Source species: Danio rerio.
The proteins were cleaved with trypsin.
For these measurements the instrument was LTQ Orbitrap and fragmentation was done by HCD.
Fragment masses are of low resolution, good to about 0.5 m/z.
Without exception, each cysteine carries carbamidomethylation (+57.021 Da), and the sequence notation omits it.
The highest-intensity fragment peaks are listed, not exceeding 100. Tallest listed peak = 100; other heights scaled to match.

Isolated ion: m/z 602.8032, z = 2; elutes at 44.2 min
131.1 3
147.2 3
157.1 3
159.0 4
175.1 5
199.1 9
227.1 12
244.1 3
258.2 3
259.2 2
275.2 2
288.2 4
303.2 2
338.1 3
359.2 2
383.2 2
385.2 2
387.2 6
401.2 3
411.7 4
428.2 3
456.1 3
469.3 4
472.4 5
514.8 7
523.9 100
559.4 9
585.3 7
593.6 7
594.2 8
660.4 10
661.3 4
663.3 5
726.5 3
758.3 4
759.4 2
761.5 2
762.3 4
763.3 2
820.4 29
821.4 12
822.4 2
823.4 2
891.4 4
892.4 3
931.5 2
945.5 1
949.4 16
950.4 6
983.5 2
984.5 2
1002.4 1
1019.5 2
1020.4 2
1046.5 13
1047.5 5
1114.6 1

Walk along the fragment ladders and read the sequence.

A precursor at m/z 602.8032 with charge 2+ means a neutral mass of 1203.592 Da.

y ions read from the C-terminal end; the starting point is water plus a proton (19.018):
y1 175.1: +156.1 = R
y2 288.2: +113.1 = L/I
y3 401.2: +113.0 = L/I
y4 472.4: +71.2 = A
y5 559.4: +87.0 = S
y6 660.4: +101.0 = T
y7 820.4: +160.0 = C(+57.02)
y8 949.4: +129.0 = E
y9 1046.5: +97.1 = P
Taking the last y ion from MH+ leaves 158.1 = possibly A + S, or G + T (order not shown)

Together the steps give [158.1]PECTSALLR, with each open stretch written as its mass. Any L could be I.

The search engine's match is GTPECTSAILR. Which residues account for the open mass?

GT weighs 158.069, for the gap of 158.1.
Whole peptide: calculated 1203.592 Da, measured 1203.592.

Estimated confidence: almost certain, 99%
Ions assigned:
ion	m/z
y9^2	523.9
y7	820.4
y8	949.4
y9	1046.5
y7 M+1	821.4
y6	660.4
y5	559.4
y8 M+1	950.4
y9 M+1	1047.5
y1	175.1
y4	472.4
b2	159.0
y2	288.2
y6 M+1	661.3
a2	131.1
y1-H2O	157.1
y3	401.2
y8-H2O	931.5